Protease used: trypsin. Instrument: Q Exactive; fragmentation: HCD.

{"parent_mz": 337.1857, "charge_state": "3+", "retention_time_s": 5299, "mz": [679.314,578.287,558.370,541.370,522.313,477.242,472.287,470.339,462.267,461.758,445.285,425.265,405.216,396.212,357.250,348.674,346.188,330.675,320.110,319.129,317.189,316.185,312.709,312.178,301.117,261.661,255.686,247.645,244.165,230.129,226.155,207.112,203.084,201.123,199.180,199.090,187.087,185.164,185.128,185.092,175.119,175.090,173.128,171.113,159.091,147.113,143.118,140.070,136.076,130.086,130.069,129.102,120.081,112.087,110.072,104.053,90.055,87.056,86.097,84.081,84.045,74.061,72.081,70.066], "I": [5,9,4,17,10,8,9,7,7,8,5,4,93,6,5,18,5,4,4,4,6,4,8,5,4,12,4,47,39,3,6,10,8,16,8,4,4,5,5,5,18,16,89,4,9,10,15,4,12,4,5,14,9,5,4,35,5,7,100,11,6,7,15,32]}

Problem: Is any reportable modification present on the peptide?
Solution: No reportable modification.

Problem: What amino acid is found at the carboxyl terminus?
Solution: R (arginine).

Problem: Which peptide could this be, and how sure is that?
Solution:
- SLLSDYRR 0.99

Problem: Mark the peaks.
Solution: [(86.10, "Imm-L/I"), (112.09, "Imm-R-NH3"), (136.08, "Imm-Y"), (173.13, "a2"), (175.12, "y1"), (201.12, "b2"), (247.65, "y3^2+"), (348.67, "y5^2+"), (396.21, "y6-H2O^2+"), (405.22, "y6^2+"), (461.76, "y7^2+"), (679.31, "y5-NH3")]

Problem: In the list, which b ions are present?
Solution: b2.